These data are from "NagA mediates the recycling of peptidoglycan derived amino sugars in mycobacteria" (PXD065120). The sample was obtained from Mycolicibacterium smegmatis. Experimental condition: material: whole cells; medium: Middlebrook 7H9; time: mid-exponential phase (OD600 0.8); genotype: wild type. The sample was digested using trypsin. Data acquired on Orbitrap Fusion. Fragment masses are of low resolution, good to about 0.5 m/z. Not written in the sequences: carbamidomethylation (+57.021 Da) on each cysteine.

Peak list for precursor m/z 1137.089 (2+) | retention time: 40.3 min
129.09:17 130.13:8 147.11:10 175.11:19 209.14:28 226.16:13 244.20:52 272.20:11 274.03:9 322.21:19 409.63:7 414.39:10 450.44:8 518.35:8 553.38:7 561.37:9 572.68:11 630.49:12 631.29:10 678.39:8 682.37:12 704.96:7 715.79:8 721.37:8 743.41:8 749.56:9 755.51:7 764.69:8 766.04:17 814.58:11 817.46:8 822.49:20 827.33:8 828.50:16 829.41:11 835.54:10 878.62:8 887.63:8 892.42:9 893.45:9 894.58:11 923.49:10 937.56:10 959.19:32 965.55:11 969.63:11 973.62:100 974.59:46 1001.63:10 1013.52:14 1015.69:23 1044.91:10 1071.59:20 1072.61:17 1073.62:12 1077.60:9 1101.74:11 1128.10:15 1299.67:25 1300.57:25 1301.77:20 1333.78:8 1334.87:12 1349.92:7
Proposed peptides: {"AHIKEVAEHGGMAQAISEGIPK": "very strong"}
Modified residues: none
Elemental formula: C98H161N29O31S
Bond coverage: 16 of 21
Source protein: Probable methylmalonyl-CoA mutase large subunit (MSMEG_3159, A0QX36)
Location: 439-460
Precursor neutral mass: 2272.163 Da
What each peak is:
129.09 17 y1-H2O
130.13 8 n/a
147.11 10 y1
175.11 19 n/a
209.14 28 b2
226.16 13 y2-H2O
244.20 52 y2
272.20 11 n/a
274.03 9 n/a
322.21 19 b3
409.63 7 n/a
414.39 10 y4
450.44 8 b4
518.35 8 n/a
553.38 7 n/a
561.37 9 b5-H2O
572.68 11 n/a
630.49 12 y6
631.29 10 n/a
678.39 8 b6
682.37 12 n/a
704.96 7 n/a
715.79 8 n/a
721.37 8 n/a
743.41 8 y7
749.56 9 b7
755.51 7 n/a
764.69 8 n/a
766.04 17 b15^2
814.58 11 y8
817.46 8 n/a
822.49 20 b16^2
827.33 8 n/a
828.50 16 n/a
829.41 11 n/a
835.54 10 n/a
878.62 8 b8
887.63 8 n/a
892.42 9 n/a
893.45 9 n/a
894.58 11 n/a
923.49 10 n/a
937.56 10 n/a
959.19 32 b19^2
965.55 11 n/a
969.63 11 n/a
973.62 100 n/a
974.59 46 n/a
1001.63 10 n/a
1013.52 14 y10
1015.69 23 b9 or b20^2
1044.91 10 n/a
1071.59 20 n/a
1072.61 17 b10
1073.62 12 b10 M+1
1077.60 9 n/a
1101.74 11 y21^2
1128.10 15 p-H2O^2
1299.67 25 n/a
1300.57 25 n/a
1301.77 20 n/a
1333.78 8 n/a
1334.87 12 n/a
1349.92 7 n/a